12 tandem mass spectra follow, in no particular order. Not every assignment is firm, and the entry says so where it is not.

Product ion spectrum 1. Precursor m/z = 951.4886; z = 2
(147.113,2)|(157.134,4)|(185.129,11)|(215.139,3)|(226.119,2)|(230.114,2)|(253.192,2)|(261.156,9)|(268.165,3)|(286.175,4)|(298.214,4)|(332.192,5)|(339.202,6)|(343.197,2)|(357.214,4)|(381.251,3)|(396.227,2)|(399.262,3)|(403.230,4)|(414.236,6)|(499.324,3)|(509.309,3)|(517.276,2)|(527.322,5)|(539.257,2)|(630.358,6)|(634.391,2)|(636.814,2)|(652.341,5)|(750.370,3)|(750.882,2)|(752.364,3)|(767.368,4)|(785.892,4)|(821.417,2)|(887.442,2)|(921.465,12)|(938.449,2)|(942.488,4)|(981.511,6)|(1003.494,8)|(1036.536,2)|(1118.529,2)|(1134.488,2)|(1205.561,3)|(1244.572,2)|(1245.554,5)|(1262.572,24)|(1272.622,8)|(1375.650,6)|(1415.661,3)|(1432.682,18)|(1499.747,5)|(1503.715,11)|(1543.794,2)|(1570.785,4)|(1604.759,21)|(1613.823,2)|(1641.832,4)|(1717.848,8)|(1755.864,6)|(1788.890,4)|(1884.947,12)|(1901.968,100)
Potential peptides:
1) IAITAGIGSDHVDLNAANK + a sodium ion in place of a proton (+21.982 Da) (site open) - 90%
Fragment ions: 147.113 y1, 157.134 a2, 185.129 b2, 215.139 internal IT, 230.114 internal TAG, 261.156 y2, 268.165 internal AIT-18, 286.175 internal AIT, 298.214 b3, 332.192 y3, 343.197 internal ITAG, 357.214 internal AITA, 381.251 b4-18, 399.262 b4, 403.230 y4, 499.324 a6, 509.309 b6-18, 517.276 y5, 527.322 b6, 630.358 y6, 636.814 b13^2, 750.370 b15^2, 752.364 y15^2, 767.368 y7, 785.892 b16^2, 821.417 b17^2, 942.488 parent-18^2, 1003.494 y9, 1036.536 b11, 1118.529 y10, 1205.561 y11, 1244.572 y12-18, 1245.554 y12-17, 1262.572 y12, 1272.622 b13, 1375.650 y13, 1415.661 y14-17, 1432.682 y14, 1499.747 b15, 1503.715 y15, 1570.785 b16, 1604.759 y16, 1613.823 a17, 1641.832 b17, 1717.848 y17, 1755.864 b18, 1788.890 y18, 1901.968 parent

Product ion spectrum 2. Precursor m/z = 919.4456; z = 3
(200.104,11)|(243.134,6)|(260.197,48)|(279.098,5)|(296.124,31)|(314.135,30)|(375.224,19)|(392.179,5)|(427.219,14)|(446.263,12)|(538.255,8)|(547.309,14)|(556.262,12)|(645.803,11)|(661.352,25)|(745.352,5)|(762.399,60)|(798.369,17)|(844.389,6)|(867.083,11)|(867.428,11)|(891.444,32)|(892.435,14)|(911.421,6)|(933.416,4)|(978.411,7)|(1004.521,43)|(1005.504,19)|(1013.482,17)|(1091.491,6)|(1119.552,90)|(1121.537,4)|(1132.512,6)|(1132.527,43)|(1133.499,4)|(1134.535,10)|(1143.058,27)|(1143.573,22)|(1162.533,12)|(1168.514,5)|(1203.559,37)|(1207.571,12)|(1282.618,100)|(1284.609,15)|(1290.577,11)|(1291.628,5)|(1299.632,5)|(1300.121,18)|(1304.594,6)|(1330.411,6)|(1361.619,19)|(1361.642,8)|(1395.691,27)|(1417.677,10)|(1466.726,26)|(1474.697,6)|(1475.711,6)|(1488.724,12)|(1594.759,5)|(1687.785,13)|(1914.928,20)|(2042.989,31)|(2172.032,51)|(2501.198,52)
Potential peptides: unassigned

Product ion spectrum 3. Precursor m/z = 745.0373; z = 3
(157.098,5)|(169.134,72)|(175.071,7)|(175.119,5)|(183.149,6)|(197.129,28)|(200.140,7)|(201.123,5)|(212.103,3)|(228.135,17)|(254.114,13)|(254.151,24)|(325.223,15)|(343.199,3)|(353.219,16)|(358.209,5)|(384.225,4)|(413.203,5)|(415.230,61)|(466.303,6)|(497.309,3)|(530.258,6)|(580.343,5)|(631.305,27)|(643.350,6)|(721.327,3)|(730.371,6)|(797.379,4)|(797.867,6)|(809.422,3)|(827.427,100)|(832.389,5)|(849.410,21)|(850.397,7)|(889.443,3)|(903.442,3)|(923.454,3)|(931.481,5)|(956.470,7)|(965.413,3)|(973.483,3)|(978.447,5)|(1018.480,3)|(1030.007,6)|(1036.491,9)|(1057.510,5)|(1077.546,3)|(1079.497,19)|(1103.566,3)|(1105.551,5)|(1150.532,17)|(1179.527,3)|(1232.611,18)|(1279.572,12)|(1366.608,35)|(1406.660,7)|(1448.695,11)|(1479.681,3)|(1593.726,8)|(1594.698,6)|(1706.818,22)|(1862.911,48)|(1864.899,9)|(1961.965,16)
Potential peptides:
1) SSPVGVINLSEATEPVTDGPNK with a sodium ion in place of a proton (+21.982 Da) (unlocalised) - 90%
Fragment ions: 157.098 internal VG, 169.134 internal PV-28, 175.071 b2, 197.129 internal PV, 200.140 internal IN-28, 201.123 internal LS, 212.103 internal PN, 228.135 internal IN, 254.114 b3-18, 254.151 internal PVG, 353.219 internal PVGV, 358.209 y3, 384.225 internal GVIN, 413.203 internal PVTD, 415.230 y4, 466.303 internal PVGVI, 530.258 y5, 580.343 internal PVGVIN, 631.305 y6, 730.371 y7, 797.379 y15^2, 809.422 y8-18, 827.427 y8, 903.442 y17^2, 923.454 y18-17^2, 956.470 y9, 1030.007 y20^2, 1057.510 y10, 1105.551 b11, 1279.572 y12, 1366.608 y13, 1406.660 b14, 1479.681 y14, 1593.726 y15, 1706.818 y16, 1862.911 y18, 1961.965 y19

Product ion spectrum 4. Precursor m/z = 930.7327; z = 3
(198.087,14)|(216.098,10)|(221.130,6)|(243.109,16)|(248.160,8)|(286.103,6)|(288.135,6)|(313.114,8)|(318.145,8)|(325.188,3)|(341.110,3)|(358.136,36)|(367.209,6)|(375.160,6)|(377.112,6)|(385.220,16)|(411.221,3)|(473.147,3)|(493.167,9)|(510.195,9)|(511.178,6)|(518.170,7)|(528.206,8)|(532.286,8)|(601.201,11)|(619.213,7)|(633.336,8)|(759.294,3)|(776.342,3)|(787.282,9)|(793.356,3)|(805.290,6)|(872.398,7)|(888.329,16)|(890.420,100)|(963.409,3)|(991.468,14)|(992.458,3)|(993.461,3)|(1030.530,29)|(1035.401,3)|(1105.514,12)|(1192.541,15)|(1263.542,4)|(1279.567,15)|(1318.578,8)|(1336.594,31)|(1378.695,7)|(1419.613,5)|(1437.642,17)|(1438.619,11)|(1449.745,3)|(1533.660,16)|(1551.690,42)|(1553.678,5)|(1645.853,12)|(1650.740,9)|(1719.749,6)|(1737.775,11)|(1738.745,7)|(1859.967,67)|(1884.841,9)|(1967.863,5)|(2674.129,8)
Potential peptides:
1) (+57.02)-ANDC(+57.02)TWTFSVNTGSSNTPC(+57.02)TFHTK - 75%
Fragment ions: 198.087 internal NT-18, 216.098 internal NT, 243.109 b2, 248.160 y2, 288.135 internal TW, 341.110 b3-17, 358.136 b3, 367.209 y3-18, 377.112 internal DC(+57.02)T, 385.220 y3, 518.170 b4, 532.286 y4, 601.201 b5-18, 619.213 b5, 633.336 y5, 776.342 y14^2, 787.282 b6-18, 793.356 y6, 805.290 b6, 872.398 y7-18, 888.329 b7-18, 890.420 y7, 991.468 y8, 993.461 y18^2, 1035.401 b8-18, 1105.514 y9, 1192.541 y10, 1279.567 y11, 1318.578 y12-18, 1336.594 y12, 1419.613 y13-18, 1437.642 y13, 1533.660 y14-18, 1551.690 y14, 1650.740 y15, 1719.749 y16-18, 1737.775 y16, 1884.841 y17, 1967.863 y18-18

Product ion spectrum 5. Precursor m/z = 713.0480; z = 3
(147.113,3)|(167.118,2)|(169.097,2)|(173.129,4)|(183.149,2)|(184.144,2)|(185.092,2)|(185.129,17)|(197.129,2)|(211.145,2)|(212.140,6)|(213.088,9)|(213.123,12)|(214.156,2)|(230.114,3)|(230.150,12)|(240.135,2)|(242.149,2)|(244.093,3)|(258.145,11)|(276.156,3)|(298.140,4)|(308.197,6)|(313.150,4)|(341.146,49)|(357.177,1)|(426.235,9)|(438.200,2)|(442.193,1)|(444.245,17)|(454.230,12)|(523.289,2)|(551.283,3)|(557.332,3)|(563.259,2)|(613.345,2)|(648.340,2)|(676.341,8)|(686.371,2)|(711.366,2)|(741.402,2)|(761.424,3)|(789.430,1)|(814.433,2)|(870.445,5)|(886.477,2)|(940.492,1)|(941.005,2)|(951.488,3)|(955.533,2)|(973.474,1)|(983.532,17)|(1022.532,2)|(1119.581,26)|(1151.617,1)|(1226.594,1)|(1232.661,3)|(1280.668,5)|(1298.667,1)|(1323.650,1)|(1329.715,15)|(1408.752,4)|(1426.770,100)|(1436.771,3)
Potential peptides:
1) (+57.02)-VTPDQLPPLPAHQELPAEK - 70%
Fragment ions: 147.113 y1, 169.097 internal PA, 183.149 internal LP-28, 185.092 internal PD-28, 211.145 internal LP, 213.088 internal PD, 214.156 internal QL-28, 230.150 a2, 240.135 b2-18, 242.149 internal QL, 244.093 internal DQ, 258.145 b2, 276.156 y2, 298.140 internal PAE, 308.197 internal LPP, 341.146 internal PDQ, 357.177 internal DQL, 426.235 y4-18, 442.193 internal TPDQ, 444.245 y4, 454.230 internal PDQL, 551.283 y10-18^2, 557.332 y5, 563.259 internal PAHQE, 613.345 internal PPLPAH, 648.340 internal PDQLPP, 676.341 internal PAHQEL, 686.371 y6, 711.366 b6, 761.424 y14-18^2, 814.433 y7, 940.492 y17^2, 951.488 y8, 1022.532 y9, 1119.581 y10, 1232.661 y11, 1329.715 y12, 1408.752 y13-18, 1426.770 y13

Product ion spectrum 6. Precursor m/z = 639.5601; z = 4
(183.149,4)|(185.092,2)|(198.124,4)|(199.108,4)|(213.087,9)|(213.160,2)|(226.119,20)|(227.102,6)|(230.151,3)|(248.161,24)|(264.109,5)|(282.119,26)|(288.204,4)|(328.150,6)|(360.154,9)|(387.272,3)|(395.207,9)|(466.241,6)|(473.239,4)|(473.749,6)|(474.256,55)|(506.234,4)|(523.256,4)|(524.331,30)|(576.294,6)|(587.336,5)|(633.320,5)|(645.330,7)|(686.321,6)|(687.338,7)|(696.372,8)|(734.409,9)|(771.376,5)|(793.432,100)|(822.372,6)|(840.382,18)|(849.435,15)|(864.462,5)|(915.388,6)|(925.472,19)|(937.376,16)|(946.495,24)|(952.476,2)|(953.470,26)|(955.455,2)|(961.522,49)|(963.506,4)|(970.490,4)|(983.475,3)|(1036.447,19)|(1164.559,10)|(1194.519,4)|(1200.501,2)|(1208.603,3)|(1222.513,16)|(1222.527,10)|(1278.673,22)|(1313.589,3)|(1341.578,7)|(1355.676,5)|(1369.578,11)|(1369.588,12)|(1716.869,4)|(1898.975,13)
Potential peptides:
1) SGHLAGYGGDVWFPQPAPGDHVLR, carrying a sodium ion in place of a proton (+21.982 Da) at an undetermined site - 90%
Fragment ions: 198.124 internal PQ-28, 213.160 internal VL, 226.119 internal PQ, 264.109 b3-18, 282.119 b3, 288.204 y2, 387.272 y3, 395.207 b4, 466.241 b5, 506.234 internal PGDHV, 524.331 y4, 686.321 b7, 696.372 y6, 793.432 y7, 864.462 y8, 937.376 b10, 961.522 y9, 1036.447 b11, 1222.527 b12, 1369.588 b13

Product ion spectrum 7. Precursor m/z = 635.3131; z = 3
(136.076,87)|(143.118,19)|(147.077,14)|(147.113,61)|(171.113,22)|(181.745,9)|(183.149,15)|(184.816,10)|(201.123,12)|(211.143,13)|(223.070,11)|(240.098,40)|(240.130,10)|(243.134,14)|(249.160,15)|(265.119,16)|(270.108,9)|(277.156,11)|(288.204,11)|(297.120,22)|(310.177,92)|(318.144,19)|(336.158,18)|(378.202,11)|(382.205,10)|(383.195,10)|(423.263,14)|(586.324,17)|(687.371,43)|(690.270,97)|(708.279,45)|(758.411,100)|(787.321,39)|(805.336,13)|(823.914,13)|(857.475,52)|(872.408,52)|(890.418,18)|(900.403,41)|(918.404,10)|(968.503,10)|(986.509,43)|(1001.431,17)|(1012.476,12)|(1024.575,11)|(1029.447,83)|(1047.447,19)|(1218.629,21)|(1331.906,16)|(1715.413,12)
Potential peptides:
1) EQGLEEPIEVATYLYK plus a sodium ion in place of a proton (+21.982 Da), site not determined - 90%
Fragment ions: 136.076 Imm-Y, 143.118 internal GL-28, 147.077 y2-17^2, 147.113 y1, 171.113 internal GL, 183.149 internal PI-28, 211.143 internal PI, 240.098 b2-18, 243.134 internal IE, 249.160 internal YL-28, 265.119 internal TY, 277.156 internal YL, 297.120 b3-18, 310.177 y2, 318.144 internal ATY-18, 336.158 internal ATY, 378.202 internal TYL, 423.263 y3, 586.324 y4, 687.371 y5, 690.270 b6-18, 708.279 b6, 758.411 y6, 787.321 b7-18, 805.336 b7, 823.914 y14^2, 857.475 y7, 890.418 a8, 900.403 b8-18, 918.404 b8, 968.503 y8-18, 986.509 y8, 1029.447 b9-18, 1047.447 b9

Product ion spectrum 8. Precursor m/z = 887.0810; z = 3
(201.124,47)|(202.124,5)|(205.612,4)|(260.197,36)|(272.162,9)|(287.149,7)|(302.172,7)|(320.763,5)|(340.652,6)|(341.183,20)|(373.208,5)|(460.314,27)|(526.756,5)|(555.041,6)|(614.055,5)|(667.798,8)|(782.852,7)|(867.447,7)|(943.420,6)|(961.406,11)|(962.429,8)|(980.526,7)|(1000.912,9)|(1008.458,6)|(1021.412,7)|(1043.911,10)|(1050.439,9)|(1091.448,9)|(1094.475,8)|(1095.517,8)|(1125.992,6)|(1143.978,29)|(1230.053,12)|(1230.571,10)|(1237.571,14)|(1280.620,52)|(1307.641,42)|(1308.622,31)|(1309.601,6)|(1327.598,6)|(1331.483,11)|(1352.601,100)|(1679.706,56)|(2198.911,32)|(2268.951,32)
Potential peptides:
1) SLTGLATELQANDPDDIEYDSIIK + a calcium ion in place of two protons (+37.947 Da) (site open) - 40%
Fragment ions: 201.124 b2, 260.197 y2, 272.162 internal LTG, 302.172 b3, 341.183 b4-18, 460.314 y4, 867.447 y7, 980.526 y8, 1050.439 y18-17^2, 1094.475 y19^2, 1230.053 y22^2, 1237.571 b12, 1307.641 y11, 1352.601 b13, 1679.706 b16, 2268.951 b21-18

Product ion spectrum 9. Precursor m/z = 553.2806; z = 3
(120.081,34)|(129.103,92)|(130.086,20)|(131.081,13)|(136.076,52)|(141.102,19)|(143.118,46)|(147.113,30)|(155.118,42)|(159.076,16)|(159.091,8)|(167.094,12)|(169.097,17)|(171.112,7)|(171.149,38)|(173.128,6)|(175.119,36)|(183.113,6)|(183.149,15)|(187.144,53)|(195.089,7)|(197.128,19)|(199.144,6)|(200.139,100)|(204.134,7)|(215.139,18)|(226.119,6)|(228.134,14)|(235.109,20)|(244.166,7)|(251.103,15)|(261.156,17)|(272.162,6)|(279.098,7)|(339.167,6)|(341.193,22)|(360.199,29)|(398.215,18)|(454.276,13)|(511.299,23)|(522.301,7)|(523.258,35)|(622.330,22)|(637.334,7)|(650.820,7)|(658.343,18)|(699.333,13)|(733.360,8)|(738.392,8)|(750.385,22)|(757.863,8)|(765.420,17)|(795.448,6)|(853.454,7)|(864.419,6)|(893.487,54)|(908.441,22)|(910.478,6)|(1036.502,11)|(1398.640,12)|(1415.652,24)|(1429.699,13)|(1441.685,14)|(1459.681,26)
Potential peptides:
1) VVDKVTLDQVYGGAR plus a potassium ion in place of a proton (+37.956 Da), site not determined - 40%
Fragment ions: 136.076 Imm-Y, 171.149 a2, 175.119 y1, 199.144 b2, 360.199 y4, 523.258 y5, 622.330 y6, 733.360 y7-17, 750.385 y7, 908.441 b8, 1036.502 b9, 1441.685 y13-18, 1459.681 y13

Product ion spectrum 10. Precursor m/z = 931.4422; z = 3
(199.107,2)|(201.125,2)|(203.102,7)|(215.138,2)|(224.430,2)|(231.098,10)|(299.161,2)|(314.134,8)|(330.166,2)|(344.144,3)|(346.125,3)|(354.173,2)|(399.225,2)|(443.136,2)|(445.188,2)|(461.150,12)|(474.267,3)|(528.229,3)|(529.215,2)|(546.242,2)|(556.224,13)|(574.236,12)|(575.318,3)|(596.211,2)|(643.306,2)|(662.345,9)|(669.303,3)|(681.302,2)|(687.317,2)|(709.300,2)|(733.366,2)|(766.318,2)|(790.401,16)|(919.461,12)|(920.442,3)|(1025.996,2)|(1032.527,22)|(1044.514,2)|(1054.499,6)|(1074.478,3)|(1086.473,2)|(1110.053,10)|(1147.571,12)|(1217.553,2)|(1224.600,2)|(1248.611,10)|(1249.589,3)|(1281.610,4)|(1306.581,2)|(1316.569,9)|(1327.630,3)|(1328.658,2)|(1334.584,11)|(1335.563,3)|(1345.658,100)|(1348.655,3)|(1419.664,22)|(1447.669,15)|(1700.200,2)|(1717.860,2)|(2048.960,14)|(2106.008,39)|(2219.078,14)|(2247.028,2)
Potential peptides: no peptide assigned

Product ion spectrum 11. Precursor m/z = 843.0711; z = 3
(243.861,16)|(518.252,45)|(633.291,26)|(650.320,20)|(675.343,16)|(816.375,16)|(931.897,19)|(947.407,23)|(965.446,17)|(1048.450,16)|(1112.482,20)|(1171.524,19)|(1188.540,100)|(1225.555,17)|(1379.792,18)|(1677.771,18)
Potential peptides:
1) GHLDNISNNM(+15.99)LIGAINEAN(+0.98)GEANK selected as M+1 - 85%
Chemical formula: C103H168N32O40S | Intensity explained: 71% | Backbone bonds with an ion: 8 of 23
Fragment ions: 518.252 y5, 633.291 y6, 650.320 b6, 947.407 y9, 965.446 b9, 1112.482 b10, 1171.524 y12-17, 1188.540 y12, 1225.555 b11

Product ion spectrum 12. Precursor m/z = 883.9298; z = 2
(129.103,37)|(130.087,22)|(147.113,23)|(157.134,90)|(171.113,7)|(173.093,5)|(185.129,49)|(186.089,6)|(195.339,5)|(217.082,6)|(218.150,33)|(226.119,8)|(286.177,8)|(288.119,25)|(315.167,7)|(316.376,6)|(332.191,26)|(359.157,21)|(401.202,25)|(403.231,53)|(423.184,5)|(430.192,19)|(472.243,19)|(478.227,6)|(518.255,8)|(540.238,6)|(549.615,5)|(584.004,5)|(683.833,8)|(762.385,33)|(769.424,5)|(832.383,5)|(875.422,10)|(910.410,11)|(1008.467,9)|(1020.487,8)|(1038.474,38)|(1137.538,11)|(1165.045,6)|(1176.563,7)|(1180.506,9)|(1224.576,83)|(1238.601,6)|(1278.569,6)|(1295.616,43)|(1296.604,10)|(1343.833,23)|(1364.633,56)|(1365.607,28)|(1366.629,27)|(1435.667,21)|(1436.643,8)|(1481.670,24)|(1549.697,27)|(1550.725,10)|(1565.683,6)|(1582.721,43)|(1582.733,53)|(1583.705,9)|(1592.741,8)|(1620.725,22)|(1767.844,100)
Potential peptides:
1) AITDAASVQEQLDANAK + a sodium ion in place of a proton (+21.982 Da) (site open) - 90%
Fragment ions: 129.103 y1-18, 130.087 y1-17, 147.113 y1, 157.134 a2, 185.129 b2, 186.089 internal AN, 217.082 internal TD, 218.150 y2, 286.177 b3, 288.119 internal TDA, 315.167 y3-17, 332.191 y3, 359.157 internal TDAA, 401.202 b4, 403.231 y4, 472.243 b5, 518.255 y5, 683.833 y13^2, 875.422 parent-17^2, 910.410 y8, 1008.467 b10, 1020.487 y9-18, 1038.474 y9, 1137.538 y10, 1224.576 y11, 1278.569 y12-17, 1295.616 y12, 1364.633 b13, 1435.667 b14, 1481.670 y14, 1549.697 b15, 1565.683 y15-17, 1582.733 y15, 1592.741 a16, 1620.725 b16

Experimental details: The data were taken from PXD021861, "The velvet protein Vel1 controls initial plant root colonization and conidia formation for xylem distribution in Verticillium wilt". Sample source (organism): Verticillium dahliae JR2. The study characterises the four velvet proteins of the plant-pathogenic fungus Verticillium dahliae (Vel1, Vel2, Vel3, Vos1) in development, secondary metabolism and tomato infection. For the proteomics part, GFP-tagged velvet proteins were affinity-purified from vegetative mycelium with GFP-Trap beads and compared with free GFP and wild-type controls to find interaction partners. Cleaved with trypsin. The mass spectrometer was Q Exactive HF. Fragment m/z values are singly charged equivalents where a charge could be assigned, and as recorded otherwise.